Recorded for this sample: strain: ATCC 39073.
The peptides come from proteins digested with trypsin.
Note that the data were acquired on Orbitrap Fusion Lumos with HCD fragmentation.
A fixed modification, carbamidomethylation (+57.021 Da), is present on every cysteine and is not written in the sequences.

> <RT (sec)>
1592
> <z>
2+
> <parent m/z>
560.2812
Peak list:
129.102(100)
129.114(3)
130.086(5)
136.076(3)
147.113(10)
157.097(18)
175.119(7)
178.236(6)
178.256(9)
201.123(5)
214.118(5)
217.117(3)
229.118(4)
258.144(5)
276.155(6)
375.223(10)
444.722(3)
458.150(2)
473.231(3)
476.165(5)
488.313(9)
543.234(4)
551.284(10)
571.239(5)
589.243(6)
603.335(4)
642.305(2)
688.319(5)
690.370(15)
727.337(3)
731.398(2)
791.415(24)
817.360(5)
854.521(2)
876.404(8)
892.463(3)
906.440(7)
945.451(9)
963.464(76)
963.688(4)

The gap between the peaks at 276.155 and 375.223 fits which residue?
The separation is 99.068, consistent with valine (V) at residue mass 99.068.

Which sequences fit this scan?
GVGDTSDIVEK
Assignment confidence: 0.99

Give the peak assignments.
y_1 +K 147.113 | y_2 +E 276.155 | y_3 +V 375.223 | y_4 +I 488.313 | y_5 +D 603.335 | y_6 +S 690.370 | y_7 +T 791.415 | y_8 +D 906.440 | y_9 +G 963.464 | b_2 +GV 157.097 | b_3 +G 214.118 | y_1-NH3 130.086 | y_2-H2O 258.144 | y_8-H2O++ 444.722 | y_9-H2O 945.451 | y_9-H2O++ 473.231 | a_2 129.102 | internal DI-CO 201.123 | internal DI 229.118

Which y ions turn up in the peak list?
y1, y2, y3, y4, y5, y6, y7, y8 and y9.

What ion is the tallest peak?
m/z 129.102: a_2, the first 2 residues (GV), charge 1+, minus CO.